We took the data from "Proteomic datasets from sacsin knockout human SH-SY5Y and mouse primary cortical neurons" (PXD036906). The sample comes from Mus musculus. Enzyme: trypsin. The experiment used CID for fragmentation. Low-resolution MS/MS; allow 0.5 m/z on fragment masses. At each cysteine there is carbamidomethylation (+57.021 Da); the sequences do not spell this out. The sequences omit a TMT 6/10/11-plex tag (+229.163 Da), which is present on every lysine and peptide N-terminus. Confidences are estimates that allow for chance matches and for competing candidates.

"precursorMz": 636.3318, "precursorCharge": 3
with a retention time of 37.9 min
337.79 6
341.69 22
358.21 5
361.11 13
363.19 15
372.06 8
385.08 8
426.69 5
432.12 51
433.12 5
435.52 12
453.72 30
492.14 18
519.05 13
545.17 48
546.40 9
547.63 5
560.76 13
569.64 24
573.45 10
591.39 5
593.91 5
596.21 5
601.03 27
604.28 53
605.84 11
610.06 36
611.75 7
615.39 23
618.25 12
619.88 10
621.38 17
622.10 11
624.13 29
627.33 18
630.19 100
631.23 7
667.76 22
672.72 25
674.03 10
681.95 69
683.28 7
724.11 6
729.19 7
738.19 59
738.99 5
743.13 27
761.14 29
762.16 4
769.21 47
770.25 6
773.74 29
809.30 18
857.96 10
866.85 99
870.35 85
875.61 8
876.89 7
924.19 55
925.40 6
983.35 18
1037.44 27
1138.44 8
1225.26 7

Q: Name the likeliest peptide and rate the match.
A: QTNTSYLTSHLAADR
Estimated probability: 99%
Other possibilities: nothing close

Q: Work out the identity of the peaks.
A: {"y6(2+)": 341.69, "b1": 358.21, "y3": 361.11, "y7(2+)": 385.08, "y8-18(2+)": 426.69, "y4": 432.12, "y4 13C": 433.12, "y8(2+)": 435.52, "y9(2+)": 492.14, "b7(2+)": 519.05, "y5": 545.17, "b8-18(2+)": 560.76, "b8(2+)": 569.64, "y10(2+) or b3": 573.45, "b9-18(2+)": 604.28, "prec-18(3+)": 630.19, "y12(2+)": 667.76, "b10-18(2+)": 672.72, "b4": 674.03, "b10(2+)": 681.95, "b11-18(2+)": 729.19, "b11(2+)": 738.19, "b5-18": 743.13, "b5": 761.14, "b5 13C": 762.16, "y7": 769.21, "y7 13C": 770.25, "b12(2+)": 773.74, "b13(2+)": 809.30, "b14-18(2+)": 857.96, "b14(2+)": 866.85, "y8": 870.35, "b6": 924.19, "y9": 983.35, "b7": 1037.44, "b8": 1138.44}

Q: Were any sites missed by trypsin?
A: There are none.

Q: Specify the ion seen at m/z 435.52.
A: The m/z 435.52 peak is y8(2+), meaning the last 8 residues (TSHLAADR), charge 2+.

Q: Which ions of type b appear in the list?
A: b1, b4, b5, b6, b7, b8, b10, b11, b12, b13 and b14.

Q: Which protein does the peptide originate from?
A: Casein kinase I isoform gamma-1 (Csnk1g1, Q8BTH8), residues 386 to 400.